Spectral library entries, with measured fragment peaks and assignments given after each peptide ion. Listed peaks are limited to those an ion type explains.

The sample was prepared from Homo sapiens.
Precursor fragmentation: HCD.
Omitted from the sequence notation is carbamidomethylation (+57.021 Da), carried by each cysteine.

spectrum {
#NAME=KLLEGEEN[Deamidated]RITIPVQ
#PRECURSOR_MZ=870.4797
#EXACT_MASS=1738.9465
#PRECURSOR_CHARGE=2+
m/z|intensidad|asignación
130.0497|0.23|y1-NH3
147.0762|0.66|y1
169.1332|0.40|internal-PV-CO
197.1281|0.50|internal-PV
224.1753|0.10|b2-H2O
242.1858|0.15|b2
246.1443|0.22|y2
337.2582|0.11|b3-H2O
343.1967|1.00|y3
355.2688|0.12|b3
642.8419|0.19|b11++
690.3791|0.10|b12-H2O++
699.3843|0.18|b12++
747.9113|0.19|b13++
797.4420|0.15|b14++
826.5125|0.18|y7
1070.5853|0.09|y9
1256.6466|0.47|y11
1284.6758|0.16|b11
1369.7655|0.69|a12
1385.6860|0.46|y12
1397.7612|0.57|b12
1498.7704|0.51|y13
1611.8518|0.20|y14
}
Confidence in the match: near certain, 99%

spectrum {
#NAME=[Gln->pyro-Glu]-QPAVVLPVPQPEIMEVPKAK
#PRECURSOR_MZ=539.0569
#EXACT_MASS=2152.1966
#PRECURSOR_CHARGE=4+
m/z|intensidad|asignación
169.1337|0.23|internal-PV-CO
181.0973|0.10|a2
197.1286|0.15|internal-PV
198.1239|0.17|internal-PQ-CO
199.1084|0.11|internal-PE-CO
209.0919|0.14|b2
226.1189|1.00|internal-PQ
227.1027|0.26|internal-PE
351.2032|0.37|a4
379.1985|0.48|b4
422.2378|0.08|internal-PVPQ
443.2978|0.46|y4
450.2751|0.12|a5
452.2165|0.08|internal-PQPE
478.2671|0.52|b5
480.3194|0.09|internal-PAVVL
542.3655|0.11|y5
571.3188|0.35|y10++
591.3522|0.23|b6
600.2733|0.11|internal-PEIME
671.4161|0.18|y6
683.8755|0.24|y12++
699.3390|0.15|internal-PEIMEV
802.4498|0.20|y7
915.5330|0.14|y8
1141.6307|0.54|y10
}
Confidence in the match: near certain, 99%

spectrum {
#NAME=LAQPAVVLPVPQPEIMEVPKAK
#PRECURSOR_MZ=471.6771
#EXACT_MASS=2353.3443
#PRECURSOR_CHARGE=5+
m/z|intensidad|asignación
169.0971|0.14|internal-PA
169.1338|0.62|internal-PV-CO
185.1650|0.17|internal-VL-CO
197.1286|0.25|internal-PV
198.1228|0.19|internal-QP-CO
199.1087|0.21|internal-PE-CO
199.1444|0.11|internal-VV
213.1599|0.13|internal-VL
218.1502|0.15|y2
226.1191|0.97|internal-QP
226.1532|0.27|internal-PK
227.1027|0.59|internal-PE
268.1666|0.20|internal-PAV
310.2120|0.12|internal-VLP
313.1873|0.26|b3
340.1854|0.30|internal-PEI
367.2341|0.16|internal-PAVV
381.2115|0.20|y10+++
410.2408|0.12|b4
422.2415|0.19|internal-PVPQ
443.2980|1.00|y4
480.3188|0.14|internal-PAVVL
481.2744|0.25|b5
542.3672|0.25|y5
571.3185|0.56|y10++
580.3470|0.49|b6
600.2693|0.11|internal-PEIME
648.3374|0.12|internal-PVPQPE
671.4113|0.31|y6
679.4146|0.49|b7
683.8712|0.40|y12++
699.3380|0.10|internal-PEIMEV
792.4951|0.21|b8
802.4501|0.46|y7
915.5302|0.31|y8
1044.5768|0.12|y9
1141.6279|0.63|y10
}
Confidence in the match: near certain, 99%